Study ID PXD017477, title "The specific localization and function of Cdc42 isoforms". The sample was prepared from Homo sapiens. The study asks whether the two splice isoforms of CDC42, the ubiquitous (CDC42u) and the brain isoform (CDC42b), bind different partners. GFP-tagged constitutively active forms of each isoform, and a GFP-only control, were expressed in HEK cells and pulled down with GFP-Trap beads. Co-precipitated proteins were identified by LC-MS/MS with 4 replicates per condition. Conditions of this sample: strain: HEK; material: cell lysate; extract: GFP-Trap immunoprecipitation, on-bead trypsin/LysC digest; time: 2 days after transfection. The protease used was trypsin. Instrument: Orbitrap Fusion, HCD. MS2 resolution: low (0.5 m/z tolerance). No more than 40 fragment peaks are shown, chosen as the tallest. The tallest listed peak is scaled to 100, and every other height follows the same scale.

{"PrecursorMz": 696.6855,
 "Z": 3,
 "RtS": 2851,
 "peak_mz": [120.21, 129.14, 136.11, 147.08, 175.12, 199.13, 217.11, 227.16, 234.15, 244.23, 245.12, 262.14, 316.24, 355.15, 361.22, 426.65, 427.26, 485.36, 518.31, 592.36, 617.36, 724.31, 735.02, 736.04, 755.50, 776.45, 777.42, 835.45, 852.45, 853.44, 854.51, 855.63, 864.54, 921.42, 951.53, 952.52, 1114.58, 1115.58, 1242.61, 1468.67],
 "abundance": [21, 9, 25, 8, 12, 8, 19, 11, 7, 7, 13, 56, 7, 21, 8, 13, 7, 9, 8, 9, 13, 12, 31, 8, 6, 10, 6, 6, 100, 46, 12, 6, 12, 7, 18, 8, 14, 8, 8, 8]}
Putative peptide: FNVTGTPEQYVPYSTTRK
How sure: 0.99
Mods: none
Molecular formula: C94H142N24O30
Monoisotopic mass: 2087.0324 Da
Error: +1.1 ppm
Explained intensity: 72%
Bond coverage: 10 of 17
Protein: NADH dehydrogenase [ubiquinone] 1 alpha subcomplex subunit 12 (NDUFA12, Q9UI09)
Residues: 115-132
Protein's organism: Homo sapiens
Observed mass: 2087.035 Da
Ion assignments:
mz,ion
852.45,y7
262.14,b2
853.44,y7 isotope
735.02,y12²⁺
136.11,Y immonium
120.21,F immonium
951.53,y8
1114.58,y9
245.12,b2-NH3
426.65,y7²⁺
864.54,y15²⁺
776.45,y13-H2O²⁺
592.36,y5
129.14,y1-H2O
1242.61,y10
361.22,b3
1468.67,y12
1115.58,y9 isotope
952.52,y8 isotope
147.08,y1
234.15,a2
755.50,y6
835.45,y7-NH3